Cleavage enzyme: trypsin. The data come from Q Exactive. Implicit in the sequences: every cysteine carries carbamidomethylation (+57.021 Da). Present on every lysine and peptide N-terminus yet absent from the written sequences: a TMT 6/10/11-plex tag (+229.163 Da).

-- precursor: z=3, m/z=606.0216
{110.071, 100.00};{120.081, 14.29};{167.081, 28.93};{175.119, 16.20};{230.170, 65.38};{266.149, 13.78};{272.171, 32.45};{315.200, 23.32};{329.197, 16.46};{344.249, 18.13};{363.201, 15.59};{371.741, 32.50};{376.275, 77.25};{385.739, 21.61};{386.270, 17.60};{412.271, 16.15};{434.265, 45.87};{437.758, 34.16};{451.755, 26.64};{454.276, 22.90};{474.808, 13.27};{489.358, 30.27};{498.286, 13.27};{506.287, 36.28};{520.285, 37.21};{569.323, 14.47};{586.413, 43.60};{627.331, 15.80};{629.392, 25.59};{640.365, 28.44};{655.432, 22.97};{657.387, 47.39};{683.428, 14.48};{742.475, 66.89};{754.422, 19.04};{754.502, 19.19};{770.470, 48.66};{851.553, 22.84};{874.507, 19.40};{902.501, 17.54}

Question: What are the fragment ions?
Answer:
230.170  tag ion
329.197  b(4)(2+)
376.275  y(1)
385.739  b(5)(2+)
386.270  b(1)
434.265  b(6)(2+)
474.808  y(7)-H3PO4(2+)
489.358  y(2)
498.286  b(2)-NH3
569.323  b(3)-NH3
586.413  y(3)
629.392  a(4)
640.365  b(4)-NH3
655.432  y(4)-H3PO4
657.387  b(4)
742.475  a(5)
754.502  y(5)-H3PO4
770.470  b(5)
851.553  y(6)-H3PO4

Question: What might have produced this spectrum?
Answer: {"REAALPPVS[Phospho]PLK": 0.99}

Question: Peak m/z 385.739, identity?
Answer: You are looking at b(5)(2+) at m/z 385.739, which corresponds to the first 5 residues (REAAL), charge 2+.

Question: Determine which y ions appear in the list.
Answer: y1, y2 and y3.

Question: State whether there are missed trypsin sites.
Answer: The number of missed sites is 1: after R1.

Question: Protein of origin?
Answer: Eukaryotic translation initiation factor 4 gamma 1 (EIF4G1, Q04637), residues 1223 to 1234.